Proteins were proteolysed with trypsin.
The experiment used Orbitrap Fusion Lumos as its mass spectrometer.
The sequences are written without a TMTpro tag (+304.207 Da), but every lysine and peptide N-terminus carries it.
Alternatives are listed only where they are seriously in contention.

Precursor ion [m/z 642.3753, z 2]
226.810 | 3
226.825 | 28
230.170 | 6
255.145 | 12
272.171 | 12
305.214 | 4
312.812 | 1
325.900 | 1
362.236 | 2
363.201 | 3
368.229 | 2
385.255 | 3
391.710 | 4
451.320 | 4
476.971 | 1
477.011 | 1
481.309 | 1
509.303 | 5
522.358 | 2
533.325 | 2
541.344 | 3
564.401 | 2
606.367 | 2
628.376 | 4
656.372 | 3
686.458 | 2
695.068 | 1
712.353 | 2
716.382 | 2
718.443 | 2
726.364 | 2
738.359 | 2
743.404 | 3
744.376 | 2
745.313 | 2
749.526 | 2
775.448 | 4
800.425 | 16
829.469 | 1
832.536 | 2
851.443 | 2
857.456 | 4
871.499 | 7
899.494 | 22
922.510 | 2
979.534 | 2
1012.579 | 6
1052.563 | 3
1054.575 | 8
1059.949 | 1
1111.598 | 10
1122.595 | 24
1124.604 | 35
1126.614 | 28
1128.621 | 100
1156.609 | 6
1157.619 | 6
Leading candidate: GFFSGVIPR (confidence 0.50); alternatively GFFSGVLPR (confidence 0.50)
Fragment assignments under the best match: 272.171: y_2, 385.255: y_3, 541.344: y_5, 628.376: y_6, 775.448: y_7, 922.510: y_8, 362.236: b_1, 509.303: b_2, 656.372: b_3, 743.404: b_4, 800.425: b_5, 899.494: b_6, 1012.579: b_7, 255.145: y_2-NH3, 368.229: y_3-NH3, 481.309: a_2, 871.499: a_6, 305.214: whole tag